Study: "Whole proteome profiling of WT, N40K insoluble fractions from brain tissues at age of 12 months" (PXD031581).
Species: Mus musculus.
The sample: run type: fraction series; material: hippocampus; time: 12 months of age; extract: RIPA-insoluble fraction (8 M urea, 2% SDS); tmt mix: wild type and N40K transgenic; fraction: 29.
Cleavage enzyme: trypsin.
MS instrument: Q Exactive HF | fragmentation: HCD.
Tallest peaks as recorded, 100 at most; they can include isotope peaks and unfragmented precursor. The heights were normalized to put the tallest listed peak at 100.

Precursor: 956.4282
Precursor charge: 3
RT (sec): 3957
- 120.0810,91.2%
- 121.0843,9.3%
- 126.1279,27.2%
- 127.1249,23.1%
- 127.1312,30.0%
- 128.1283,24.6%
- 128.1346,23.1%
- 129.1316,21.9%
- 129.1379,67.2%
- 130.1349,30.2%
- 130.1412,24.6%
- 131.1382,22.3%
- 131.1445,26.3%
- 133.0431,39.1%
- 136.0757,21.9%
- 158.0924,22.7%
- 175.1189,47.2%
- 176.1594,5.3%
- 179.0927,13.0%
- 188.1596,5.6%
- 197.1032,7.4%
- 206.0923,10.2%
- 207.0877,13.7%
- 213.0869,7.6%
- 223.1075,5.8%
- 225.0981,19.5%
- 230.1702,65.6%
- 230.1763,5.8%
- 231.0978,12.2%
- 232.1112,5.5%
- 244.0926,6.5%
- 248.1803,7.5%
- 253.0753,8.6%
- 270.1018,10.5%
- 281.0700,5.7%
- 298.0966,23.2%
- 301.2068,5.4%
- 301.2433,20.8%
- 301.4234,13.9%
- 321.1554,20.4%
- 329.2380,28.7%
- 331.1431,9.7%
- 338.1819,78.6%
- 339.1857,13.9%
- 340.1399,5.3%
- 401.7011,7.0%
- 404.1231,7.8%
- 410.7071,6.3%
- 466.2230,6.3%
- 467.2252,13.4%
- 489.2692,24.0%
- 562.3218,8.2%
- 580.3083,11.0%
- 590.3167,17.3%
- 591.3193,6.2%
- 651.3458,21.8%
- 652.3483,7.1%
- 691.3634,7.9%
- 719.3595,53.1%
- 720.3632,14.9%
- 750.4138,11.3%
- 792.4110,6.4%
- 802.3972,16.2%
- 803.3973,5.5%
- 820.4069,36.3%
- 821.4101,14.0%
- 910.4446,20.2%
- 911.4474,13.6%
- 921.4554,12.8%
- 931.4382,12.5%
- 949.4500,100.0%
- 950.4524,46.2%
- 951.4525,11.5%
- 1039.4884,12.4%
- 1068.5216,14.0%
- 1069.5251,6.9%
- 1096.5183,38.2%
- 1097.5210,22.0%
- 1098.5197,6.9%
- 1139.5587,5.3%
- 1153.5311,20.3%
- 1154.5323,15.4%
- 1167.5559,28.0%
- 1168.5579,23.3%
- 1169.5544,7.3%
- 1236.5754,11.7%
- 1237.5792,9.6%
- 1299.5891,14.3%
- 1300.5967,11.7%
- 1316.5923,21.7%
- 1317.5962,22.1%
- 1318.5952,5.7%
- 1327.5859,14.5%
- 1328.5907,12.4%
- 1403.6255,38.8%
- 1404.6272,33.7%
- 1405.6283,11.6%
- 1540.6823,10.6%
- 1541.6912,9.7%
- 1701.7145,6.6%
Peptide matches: {"(+229.16)-VC(+57.02)TETEFAC(+57.02)HSYNEC(+57.02)VALEYR": "confident, 99%"}
Formula: C119[13C]4H184N31[15N]O41S3
Mass error: +2.2 ppm
Intensity explained: 93%
Bond coverage: 20 of 20
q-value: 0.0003
Observed mass: 2866.263 Da
Stretches of unproven order: none
Annotated peaks:
949.4500	b6+
120.0810	imm(F)
338.1819	y2+
129.1379	tag reporter
230.1702	cleaved tag
719.3595	b4+
175.1189	y1+
950.4524	b6+ M+1
133.0431	imm(C(cam))
1403.6255	y11+
1096.5183	b7+
820.4069	b5+
1404.6272	y11+ M+1
130.1349	tag reporter
127.1312	tag reporter
329.2380	b1+
1167.5559	b8+
126.1279	tag reporter
131.1445	tag reporter
130.1412	tag reporter
128.1283	tag reporter
489.2692	b2+
1168.5579	b8+ M+1
298.0966	internal-C(+57.02)H
128.1346	tag reporter
127.1249	tag reporter
158.0924	y1-NH3+
131.1382	tag reporter
1317.5962	y10+ M+1
1097.5210	b7+ M+1
129.1316	tag reporter
136.0757	imm(Y)
651.3458	y5+
1316.5923	y10+
301.2433	a1+
321.1554	y2-NH3+
1153.5311	y9+
910.4446	y7+
225.0981	internal-HS
590.3167	b3+
802.3972	b5-H2O+
1154.5323	y9+ M+1
720.3632	b4+ M+1
1327.5859	b9+
1299.5891	a9+
821.4101	b5+ M+1
1068.5216	a7+
339.1857	y2+ M+1
207.0877	internal-HS-H2O
911.4474	y7+ M+1
467.2252	y3+
921.4554	a6+
931.4382	b6-H2O+
1328.5907	b9+ M+1
1039.4884	y8+
231.0978	internal-TE
1300.5967	a9+ M+1
1405.6283	y11+ M+2
951.4525	b6+ M+2
750.4138	y6+
580.3083	y4+
1540.6823	y12+
270.1018	internal-C(+57.02)H-CO
1541.6912	y12+ M+1
331.1431	internal-C(+57.02)VA
121.0843	imm(F) M+1
562.3218	a3+
691.3634	a4+
404.1231	internal-NEC(+57.02)
213.0869	internal-TE-H2O
197.1032	internal-HS-CO
1169.5544	b8+ M+2
652.3483	y5+ M+1
1098.5197	b7+ M+2
1069.5251	a7+ M+1
244.0926	internal-NE
792.4110	a5+
591.3193	b3+ M+1
1318.5952	y10+ M+2
803.3973	b5-H2O+ M+1
1139.5587	a8+